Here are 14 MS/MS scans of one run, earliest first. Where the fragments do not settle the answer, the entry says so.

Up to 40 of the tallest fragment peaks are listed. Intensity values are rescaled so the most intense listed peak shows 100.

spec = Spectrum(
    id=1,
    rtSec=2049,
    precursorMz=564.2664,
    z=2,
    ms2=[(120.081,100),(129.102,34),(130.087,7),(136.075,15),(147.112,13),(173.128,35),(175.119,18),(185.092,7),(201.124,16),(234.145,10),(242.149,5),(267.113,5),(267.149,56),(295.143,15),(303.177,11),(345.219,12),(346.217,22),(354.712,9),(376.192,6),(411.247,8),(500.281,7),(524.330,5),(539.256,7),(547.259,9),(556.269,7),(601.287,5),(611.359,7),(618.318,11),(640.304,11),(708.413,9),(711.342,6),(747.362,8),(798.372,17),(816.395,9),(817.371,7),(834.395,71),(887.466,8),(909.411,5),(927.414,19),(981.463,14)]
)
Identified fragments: 136.075 (immonium Y), 173.128 (a2), 175.119 (y1), 201.124 (b2), 376.192 (y3), 539.256 (y4), 640.304 (y5), 711.342 (y6), 798.372 (y7), 909.411 (y8-H2O), 927.414 (y8)
Possible peptides: {"SLESATYSNR": 0.99}
Modified residues: none; Precursor error: -6.4 ppm

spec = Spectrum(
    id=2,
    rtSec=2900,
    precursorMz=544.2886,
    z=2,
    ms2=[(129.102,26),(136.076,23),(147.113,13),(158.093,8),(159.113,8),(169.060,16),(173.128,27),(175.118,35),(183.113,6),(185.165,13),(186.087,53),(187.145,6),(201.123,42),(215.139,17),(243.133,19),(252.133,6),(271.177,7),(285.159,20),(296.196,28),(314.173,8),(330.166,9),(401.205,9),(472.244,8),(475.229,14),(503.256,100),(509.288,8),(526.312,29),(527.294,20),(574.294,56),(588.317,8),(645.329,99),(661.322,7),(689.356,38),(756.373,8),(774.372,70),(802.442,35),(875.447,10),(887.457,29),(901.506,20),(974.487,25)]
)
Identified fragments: 158.093 (y1-NH3), 173.128 (a2), 175.118 (y1), 183.113 (b2-H2O), 201.123 (b2), 215.139 (internal LE-CO), 243.133 (internal LE), 252.133 (y5²⁺), 296.196 (b3-H2O), 314.173 (internal LEA), 330.166 (internal SLE), 401.205 (internal SLEA), 503.256 (y5), 574.294 (y6), 645.329 (y7), 774.372 (y8), 887.457 (y9), 974.487 (y10)
Possible peptides: {"LSLEAAPSGSR": 0.99}
Modified residues: none; Precursor error: -3.9 ppm; Protein's organism: Cricetulus griseus

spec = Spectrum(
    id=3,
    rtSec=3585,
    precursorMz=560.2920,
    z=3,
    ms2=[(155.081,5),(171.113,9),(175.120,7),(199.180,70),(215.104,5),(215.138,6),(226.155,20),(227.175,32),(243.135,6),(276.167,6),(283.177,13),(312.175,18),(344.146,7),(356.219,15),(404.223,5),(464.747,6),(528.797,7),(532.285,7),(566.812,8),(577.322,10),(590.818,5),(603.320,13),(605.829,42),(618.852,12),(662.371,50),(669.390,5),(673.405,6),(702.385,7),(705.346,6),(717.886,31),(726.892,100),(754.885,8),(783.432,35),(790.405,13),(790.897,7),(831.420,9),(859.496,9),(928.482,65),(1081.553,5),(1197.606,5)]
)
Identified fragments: 171.113 (b2), 175.120 (y1), 312.175 (y2), 590.818 (y9²⁺), 705.346 (y11²⁺), 754.885 (y12²⁺), 790.405 (y13²⁺), 831.420 (y6), 1081.553 (y8)
Possible peptides: {"VAVNDVHLLQYN[Deamidated]HR": 0.65, "VAVNDVHLLQ[Deamidated]YNHR": 0.20}
The site of the modification is ambiguous.

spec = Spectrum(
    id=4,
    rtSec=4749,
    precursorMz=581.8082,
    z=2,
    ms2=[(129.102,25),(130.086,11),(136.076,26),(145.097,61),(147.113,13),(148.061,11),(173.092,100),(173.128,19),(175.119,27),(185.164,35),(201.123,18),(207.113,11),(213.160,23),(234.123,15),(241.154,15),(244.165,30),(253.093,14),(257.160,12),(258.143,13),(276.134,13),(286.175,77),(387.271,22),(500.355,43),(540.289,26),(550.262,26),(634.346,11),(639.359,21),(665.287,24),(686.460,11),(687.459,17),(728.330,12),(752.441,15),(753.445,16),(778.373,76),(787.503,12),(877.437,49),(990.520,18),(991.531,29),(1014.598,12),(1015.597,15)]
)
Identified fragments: 129.102 (y1-H2O), 130.086 (y1-NH3), 145.097 (a2), 147.113 (y1), 173.092 (b2), 185.164 (internal LV-CO), 213.160 (internal LV), 257.160 (y2-H2O), 258.143 (y2-NH3), 286.175 (b3), 550.262 (y4), 665.287 (y5), 778.373 (y6), 877.437 (y7), 990.520 (y8)
Possible peptides: {"TALVLDGW[Dioxidation]QK": 0.90}
Modified residues: dioxidation on W8; Precursor error: -1.0 ppm

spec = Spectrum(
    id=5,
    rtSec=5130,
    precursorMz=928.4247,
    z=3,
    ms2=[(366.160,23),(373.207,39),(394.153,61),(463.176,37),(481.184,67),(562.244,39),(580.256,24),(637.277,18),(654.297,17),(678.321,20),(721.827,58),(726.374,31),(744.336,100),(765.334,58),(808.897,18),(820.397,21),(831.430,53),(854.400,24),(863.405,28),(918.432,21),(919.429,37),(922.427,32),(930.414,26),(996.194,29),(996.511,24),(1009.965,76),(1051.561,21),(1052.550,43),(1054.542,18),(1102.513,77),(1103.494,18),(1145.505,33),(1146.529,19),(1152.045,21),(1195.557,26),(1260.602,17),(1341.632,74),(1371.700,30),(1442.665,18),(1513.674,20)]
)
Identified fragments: 366.160 (a3), 373.207 (y3), 394.153 (b3), 463.176 (b4-H2O), 481.184 (b4), 562.244 (b5-H2O), 580.256 (b5), 637.277 (b6), 721.827 (b14²⁺), 744.336 (y6), 765.334 (b7), 854.400 (b17-H2O²⁺), 863.405 (b17²⁺), 918.432 (b18-H2O²⁺), 922.427 (precursor-H2O³⁺), 930.414 (y7), 1009.965 (y18²⁺), 1102.513 (y20²⁺), 1145.505 (y9), 1152.045 (y21²⁺), 1195.557 (y22²⁺), 1341.632 (y11), 1442.665 (b14), 1513.674 (y13)
Possible peptides: {"C[Pyro-carbamidomethyl]LHSVGQPLTGHGDPVSQWPC[Carbamidomethyl]NPEK": 0.70}

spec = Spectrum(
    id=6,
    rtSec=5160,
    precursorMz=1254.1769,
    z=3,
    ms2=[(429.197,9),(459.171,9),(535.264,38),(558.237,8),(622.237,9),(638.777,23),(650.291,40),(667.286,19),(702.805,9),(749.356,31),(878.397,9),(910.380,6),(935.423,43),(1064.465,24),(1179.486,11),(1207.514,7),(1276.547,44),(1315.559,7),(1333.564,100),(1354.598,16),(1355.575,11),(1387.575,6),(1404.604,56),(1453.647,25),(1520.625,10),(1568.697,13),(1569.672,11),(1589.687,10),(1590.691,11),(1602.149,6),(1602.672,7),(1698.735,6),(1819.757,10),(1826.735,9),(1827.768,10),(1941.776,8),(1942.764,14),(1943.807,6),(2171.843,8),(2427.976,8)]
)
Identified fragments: 429.197 (b4), 459.171 (internal DVDE), 535.264 (y4), 558.237 (b5), 638.777 (y11²⁺), 650.291 (y5), 667.286 (y12²⁺), 702.805 (y13²⁺), 749.356 (y6), 878.397 (y7), 910.380 (y18²⁺), 935.423 (y8), 1064.465 (y9), 1179.486 (y10), 1207.514 (b10), 1276.547 (y11), 1315.559 (y12-H2O), 1333.564 (y12), 1354.598 (b11), 1387.575 (y13-NH3), 1404.604 (y13), 1453.647 (b12), 1520.625 (y28²⁺), 1568.697 (b13), 1590.691 (y15), 1602.149 (y29²⁺), 1819.757 (y18), 1826.735 (b15), 1941.776 (b16), 1942.764 (b16 iso1), 2427.976 (b22)
Possible peptides: {"VDVDEYDENKFVDEEDGGDGQ[Deamidated]AGPDEGEVDSC[Carbamidomethyl]LR": 0.40, "VDVDEYDENKFVDEEDGGDGQAGPDEGEVDSC[Carbamidomethyl]LR selected as M+1": 0.20}
Deamidation and a 13C precursor both add about 1 Da.

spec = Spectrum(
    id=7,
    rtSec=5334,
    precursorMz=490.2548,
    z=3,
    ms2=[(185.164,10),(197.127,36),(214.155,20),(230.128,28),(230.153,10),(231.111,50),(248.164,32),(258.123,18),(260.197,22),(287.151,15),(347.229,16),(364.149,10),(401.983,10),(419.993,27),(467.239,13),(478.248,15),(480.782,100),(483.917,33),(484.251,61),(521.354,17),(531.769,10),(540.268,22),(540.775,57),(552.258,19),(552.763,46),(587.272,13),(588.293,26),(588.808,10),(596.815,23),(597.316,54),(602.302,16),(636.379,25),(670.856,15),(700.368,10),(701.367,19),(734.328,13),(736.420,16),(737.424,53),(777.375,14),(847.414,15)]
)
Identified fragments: 230.153 (y2-H2O), 248.164 (y2), 258.123 (b2-H2O), 347.229 (y3), 467.239 (y7²⁺), 484.251 (precursor-H2O³⁺), 531.769 (y8-H2O²⁺), 540.775 (y8²⁺), 552.763 (b8-H2O²⁺), 588.808 (y9-NH3²⁺), 597.316 (y9²⁺), 602.302 (b9-H2O²⁺), 670.856 (y10²⁺), 777.375 (y6)
Possible peptides: {"QFLFRPW[Dioxidation]DVTK": 0.85}
Modified residues: dioxidation on W7; Precursor error: -5.8 ppm; Protein's organism: Cricetulus griseus

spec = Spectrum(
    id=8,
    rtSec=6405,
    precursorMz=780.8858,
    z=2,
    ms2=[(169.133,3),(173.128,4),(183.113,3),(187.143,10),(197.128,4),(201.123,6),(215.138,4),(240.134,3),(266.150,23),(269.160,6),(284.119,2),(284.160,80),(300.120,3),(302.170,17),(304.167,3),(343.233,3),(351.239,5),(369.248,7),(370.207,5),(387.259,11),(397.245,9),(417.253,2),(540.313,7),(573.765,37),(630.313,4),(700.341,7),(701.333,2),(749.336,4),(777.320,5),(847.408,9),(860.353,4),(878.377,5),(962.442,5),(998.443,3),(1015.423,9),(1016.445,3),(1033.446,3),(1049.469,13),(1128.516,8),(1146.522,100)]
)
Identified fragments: 173.128 (a2), 183.113 (b2-H2O), 187.143 (internal TL-CO), 197.128 (internal TL-H2O), 201.123 (b2), 215.138 (internal TL), 269.160 (y2), 284.160 (b3-H2O), 300.120 (internal PSD), 302.170 (b3), 370.207 (y3), 397.245 (b4-H2O), 540.313 (y5), 573.765 (y10²⁺), 630.313 (y11²⁺), 700.341 (y6), 847.408 (y7), 962.442 (y8), 1049.469 (y9), 1128.516 (y10-H2O), 1146.522 (y10)
Possible peptides: {"LSTLPSDFC[Carbamidomethyl]GLTHL": 0.99}
Modified residues: carbamidomethylation on C9; Precursor error: -5.3 ppm

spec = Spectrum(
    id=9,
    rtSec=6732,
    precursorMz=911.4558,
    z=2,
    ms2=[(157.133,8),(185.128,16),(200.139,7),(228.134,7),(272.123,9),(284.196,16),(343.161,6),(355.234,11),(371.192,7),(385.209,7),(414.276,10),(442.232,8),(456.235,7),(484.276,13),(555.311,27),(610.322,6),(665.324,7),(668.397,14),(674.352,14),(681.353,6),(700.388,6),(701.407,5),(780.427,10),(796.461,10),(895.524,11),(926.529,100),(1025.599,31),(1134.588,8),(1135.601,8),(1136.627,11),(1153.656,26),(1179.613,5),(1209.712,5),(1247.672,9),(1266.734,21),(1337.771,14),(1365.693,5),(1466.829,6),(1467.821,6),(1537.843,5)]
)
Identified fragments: 665.324 (y6), 1134.588 (y10), 1135.601 (y10 iso1), 1247.672 (y11)
Possible peptides: {"GNC[Carbamidomethyl]EIINELLATSMQK selected as M+1": 0.55, "NLSAAWYTQIPGMEIK": 0.20}
Another sequence also explains some of the peaks.

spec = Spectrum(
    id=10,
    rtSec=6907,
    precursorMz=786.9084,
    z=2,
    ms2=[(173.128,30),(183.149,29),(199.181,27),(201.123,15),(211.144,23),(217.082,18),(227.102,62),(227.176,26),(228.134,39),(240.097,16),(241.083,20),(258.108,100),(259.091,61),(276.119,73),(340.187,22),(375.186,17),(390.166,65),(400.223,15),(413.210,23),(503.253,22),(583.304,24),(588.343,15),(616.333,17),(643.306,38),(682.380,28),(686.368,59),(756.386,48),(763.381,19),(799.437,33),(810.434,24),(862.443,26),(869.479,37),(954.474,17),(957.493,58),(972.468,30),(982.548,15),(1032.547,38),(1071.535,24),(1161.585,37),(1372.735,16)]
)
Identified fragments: 199.181 (a2), 227.176 (b2), 258.108 (y2-H2O), 259.091 (y2-NH3), 276.119 (y2), 340.187 (internal LPE), 375.186 (y3), 390.166 (internal PEY), 503.253 (internal LPEY), 583.304 (internal PGVLSE), 588.343 (a5), 616.333 (b5), 643.306 (internal PEYPGV), 869.479 (b8), 957.493 (y9), 982.548 (b9)
Possible peptides: {"LLPEYPGVLSEVQE": 0.90}
Modified residues: none; Precursor error: -3.8 ppm; Protein's organism: Cricetulus griseus

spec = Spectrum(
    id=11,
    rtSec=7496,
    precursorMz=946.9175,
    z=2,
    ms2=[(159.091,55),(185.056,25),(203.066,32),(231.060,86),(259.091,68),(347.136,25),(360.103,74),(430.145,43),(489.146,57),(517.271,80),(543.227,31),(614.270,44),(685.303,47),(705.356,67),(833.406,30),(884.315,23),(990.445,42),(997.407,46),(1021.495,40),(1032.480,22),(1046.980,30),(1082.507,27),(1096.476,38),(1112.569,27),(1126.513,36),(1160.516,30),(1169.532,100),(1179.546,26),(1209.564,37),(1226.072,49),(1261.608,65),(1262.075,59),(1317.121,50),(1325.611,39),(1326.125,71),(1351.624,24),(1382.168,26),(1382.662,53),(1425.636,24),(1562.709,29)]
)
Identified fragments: 185.056 (b2-H2O), 203.066 (b2), 517.271 (y5), 705.356 (y7), 833.406 (y8), 1021.495 (y10), 1179.546 (y12), 1425.636 (y14), 1562.709 (y15)
Possible peptides: {"SDKHDMSASTQSTPASSR": 0.90}
Modified residues: none; Precursor error: -6.6 ppm

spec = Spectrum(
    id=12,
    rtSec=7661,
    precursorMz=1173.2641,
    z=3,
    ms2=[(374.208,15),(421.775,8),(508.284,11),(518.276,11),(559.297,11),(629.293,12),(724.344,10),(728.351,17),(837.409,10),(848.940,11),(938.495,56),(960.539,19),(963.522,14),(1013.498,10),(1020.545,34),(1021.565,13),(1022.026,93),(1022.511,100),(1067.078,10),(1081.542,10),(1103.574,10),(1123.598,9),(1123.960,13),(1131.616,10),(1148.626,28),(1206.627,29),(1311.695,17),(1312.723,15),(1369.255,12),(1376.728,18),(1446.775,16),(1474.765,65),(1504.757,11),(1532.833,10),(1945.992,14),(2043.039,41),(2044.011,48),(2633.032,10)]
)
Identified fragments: 374.208 (internal PIY), 508.284 (y4), 518.276 (b9²⁺), 629.293 (b5), 728.351 (b6), 938.495 (b8), 963.522 (y9), 1013.498 (y19-NH3²⁺), 1020.545 (y10), 1022.026 (y19²⁺), 1131.616 (b10-NH3), 1148.626 (b10), 1206.627 (y11), 1311.695 (b11), 1376.728 (y13), 1474.765 (b12), 1945.992 (y18), 2043.039 (y19)
Possible peptides: {"ERVEDVPIPIYYPPESQQGLWGGEGVILGYR selected as M+1": 0.85}
Modified residues: none; Protein's organism: Cricetulus griseus

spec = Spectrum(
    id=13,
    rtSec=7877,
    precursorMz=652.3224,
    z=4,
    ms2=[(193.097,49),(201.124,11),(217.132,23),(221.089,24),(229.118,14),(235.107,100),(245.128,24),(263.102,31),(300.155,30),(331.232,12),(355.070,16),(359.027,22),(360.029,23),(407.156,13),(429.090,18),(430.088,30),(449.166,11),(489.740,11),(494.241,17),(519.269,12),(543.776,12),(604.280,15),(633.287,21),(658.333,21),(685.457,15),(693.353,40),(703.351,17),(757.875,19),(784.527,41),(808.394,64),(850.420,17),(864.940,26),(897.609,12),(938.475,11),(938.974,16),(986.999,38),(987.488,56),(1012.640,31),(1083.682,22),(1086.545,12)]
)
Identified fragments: 201.124 (internal DL-CO), 217.132 (internal PF-CO), 229.118 (internal DL), 235.107 (a2), 245.128 (internal PF), 263.102 (b2), 300.155 (internal ADL), 449.166 (b4), 494.241 (y7²⁺), 543.776 (y8²⁺), 604.280 (y4), 633.287 (b6), 658.333 (y16³⁺), 693.353 (y11²⁺), 703.351 (y5), 757.875 (y12²⁺), 808.394 (y13²⁺), 850.420 (y6), 864.940 (y14²⁺), 938.475 (y15²⁺), 938.974 (y15²⁺ iso1), 986.999 (y16²⁺), 987.488 (y7), 1086.545 (y8)
Possible peptides: {"DFADLAPFITEGLEVHFVEHYR selected as M+1": 0.99}
Modified residues: none; Protein's organism: Cricetulus griseus

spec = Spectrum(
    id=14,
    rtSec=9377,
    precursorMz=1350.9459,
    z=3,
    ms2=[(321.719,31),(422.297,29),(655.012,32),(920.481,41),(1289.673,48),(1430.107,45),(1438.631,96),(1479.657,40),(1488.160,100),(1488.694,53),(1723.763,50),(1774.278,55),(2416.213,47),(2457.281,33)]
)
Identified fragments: 920.481 (y8), 1289.673 (y13), 1430.107 (y27-NH3²⁺), 1438.631 (y27²⁺), 1479.657 (y28-NH3²⁺), 1488.160 (y28²⁺), 1723.763 (y32²⁺), 1774.278 (y33²⁺)
Possible peptides: {"GILGYTEDQVVSC[Carbamidomethyl]DFNSDSHSSTFDAGAGIALNDNFVK": 0.55}

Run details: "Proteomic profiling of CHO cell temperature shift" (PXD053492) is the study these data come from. The sample is from Cricetulus griseus. The study asks how lowering culture temperature changes the proteome of a monoclonal antibody-producing CHO-K1 cell line. Shake-flask cultures were grown at 37 °C, and after 48 h some flasks were shifted to 31 °C while the others stayed at 37 °C. Cells were sampled for label-free LC-MS/MS proteomics. Conditions of this sample: strain: CHO-K1 (monoclonal antibody producing); material: cells; medium: SFM-II; treatment: 37 °C (no shift). For digestion, trypsin was used. Instrument and fragmentation method: Orbitrap Eclipse, HCD.